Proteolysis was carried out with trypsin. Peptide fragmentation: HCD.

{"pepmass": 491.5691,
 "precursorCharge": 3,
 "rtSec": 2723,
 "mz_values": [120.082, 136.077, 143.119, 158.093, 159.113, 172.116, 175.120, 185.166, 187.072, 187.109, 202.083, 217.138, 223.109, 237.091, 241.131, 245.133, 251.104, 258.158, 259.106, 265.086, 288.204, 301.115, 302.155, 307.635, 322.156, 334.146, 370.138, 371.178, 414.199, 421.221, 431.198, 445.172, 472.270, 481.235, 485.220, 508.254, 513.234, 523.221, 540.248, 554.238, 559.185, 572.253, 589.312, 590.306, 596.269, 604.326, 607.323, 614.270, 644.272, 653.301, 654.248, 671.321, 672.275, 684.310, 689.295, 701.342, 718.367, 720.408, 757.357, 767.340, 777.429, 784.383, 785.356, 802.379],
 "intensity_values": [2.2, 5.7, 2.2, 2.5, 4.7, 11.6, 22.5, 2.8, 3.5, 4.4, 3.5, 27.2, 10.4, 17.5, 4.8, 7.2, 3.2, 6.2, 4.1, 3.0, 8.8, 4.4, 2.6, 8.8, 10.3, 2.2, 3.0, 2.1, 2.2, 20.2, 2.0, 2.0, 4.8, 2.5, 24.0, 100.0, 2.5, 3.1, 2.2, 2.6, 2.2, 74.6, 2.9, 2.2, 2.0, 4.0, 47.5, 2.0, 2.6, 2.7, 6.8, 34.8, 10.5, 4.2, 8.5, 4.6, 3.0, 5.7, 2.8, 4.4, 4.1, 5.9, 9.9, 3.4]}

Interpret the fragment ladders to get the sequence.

The precursor is at m/z 491.5691, its charge is 3+, and its neutral mass is 1471.685 Da.

y ions read from the C-terminal end; the starting point is water plus a proton (19.018):
y1 175.120: +156.102 = R
y2 322.156: +147.036 = M(+15.99)
y3 485.220: +163.064 = Y
y4 572.253: +87.033 = S
y5 671.321: +99.068 = V
Mass difference, last y ion to MH+: 801.37 = an open gap

We read the b series from the N-terminus, starting from a proton (1.007):
b2 245.133: +244.126 = a gap that fits F + P, or L/I + M (order open)
b3 302.155: +57.022 = G
b4 431.198: +129.043 = E
b? 689.295: +258.097 = tentatively E + E
b? 802.379: +113.084 = L/I

So far the sequence reads <gap 244.126>GE<gap 258.097>LVSYM[+15.9949]R, with masses in place of the unread parts. Any L could be I.

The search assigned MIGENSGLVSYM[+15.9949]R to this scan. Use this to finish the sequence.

MI weighs 244.125, for the gap of 244.126.
NSG weighs 258.096, for the gap of 258.097.
Calculated mass 1471.680 Da; observed 1471.685 Da.

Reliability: 0.99
Assigned peaks: y4-CH4SO at 508.254 | y4 at 572.253 | y5-CH4SO at 607.323 | y5 at 671.321 | a2 at 217.138 | y3 at 485.220 | y1 at 175.120 | y7^2 at 421.221 | b7-NH3 at 672.275 | internal SY-CO at 223.109 | y2 at 322.156 | b8-NH3 at 785.356 | b7 at 689.295 | b2 at 245.133 | y2-CH4SO at 258.158 | immonium Y at 136.077 | y6-CH4SO at 720.408 | internal VS-CO at 159.113 | internal VS at 187.109 | internal GEN at 301.115 | y7-CH4SO at 777.429 | internal NSG at 259.106 | internal NS at 202.083 | internal GE at 187.072 | b8 at 802.379 | internal SY at 251.104 | b3 at 302.155 | y4-H2O at 554.238 | y1-NH3 at 158.093 | internal IGEN at 414.199 | b4 at 431.198